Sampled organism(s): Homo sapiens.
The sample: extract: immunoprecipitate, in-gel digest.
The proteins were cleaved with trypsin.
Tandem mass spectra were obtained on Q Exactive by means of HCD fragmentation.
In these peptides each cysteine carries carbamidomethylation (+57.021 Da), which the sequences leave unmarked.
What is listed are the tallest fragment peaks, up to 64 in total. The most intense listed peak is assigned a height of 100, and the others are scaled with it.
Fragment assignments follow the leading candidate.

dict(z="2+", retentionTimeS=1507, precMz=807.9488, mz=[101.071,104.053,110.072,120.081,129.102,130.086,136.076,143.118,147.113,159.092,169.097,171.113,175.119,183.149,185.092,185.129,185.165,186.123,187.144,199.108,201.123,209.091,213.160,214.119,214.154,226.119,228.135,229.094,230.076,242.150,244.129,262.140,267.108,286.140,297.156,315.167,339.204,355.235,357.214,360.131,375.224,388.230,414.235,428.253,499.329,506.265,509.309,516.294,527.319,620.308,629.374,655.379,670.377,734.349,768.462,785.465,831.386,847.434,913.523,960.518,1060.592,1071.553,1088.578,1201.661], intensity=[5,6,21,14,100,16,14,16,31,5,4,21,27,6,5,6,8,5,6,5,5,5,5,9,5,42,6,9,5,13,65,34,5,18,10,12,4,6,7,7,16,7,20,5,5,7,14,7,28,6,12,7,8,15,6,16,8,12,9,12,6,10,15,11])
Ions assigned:
147.113,y(1) +K
262.140,y(2) +D
375.224,y(3) +L
506.265,y(4) +M
620.308,y(5) +N
734.349,y(6) +N
847.434,y(7) +I
960.518,y(8) +L
1088.578,y(9) +Q
1201.661,y(10) +I
171.113,b(2) +VA
286.140,b(3) +D
414.235,b(4) +K
527.319,b(5) +I
655.379,b(6) +Q
768.462,b(7) +L
129.102,y(1)-H2O
130.086,y(1)-NH3
244.129,y(2)-H2O
357.214,y(3)-H2O
1071.553,y(9)-NH3
509.309,b(5)-H2O
143.118,a(2)
214.154,internal IQ-CO
228.135,internal IN
229.094,internal NN
242.150,internal IQ
315.167,internal ADK
355.235,internal IQL
360.131,internal NNM
428.253,internal ADKI
101.071,immonium Q
104.053,immonium M
Ranked matches:
1) VADKIQLINNMLDK (99%)
Formula: C70H123N19O22S; Calculated mass: 1613.8811 Da; Error: +1.2 ppm; Matched intensity: 66%; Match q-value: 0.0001; Protein's organism: Homo sapiens; Neutral mass: 1613.883 Da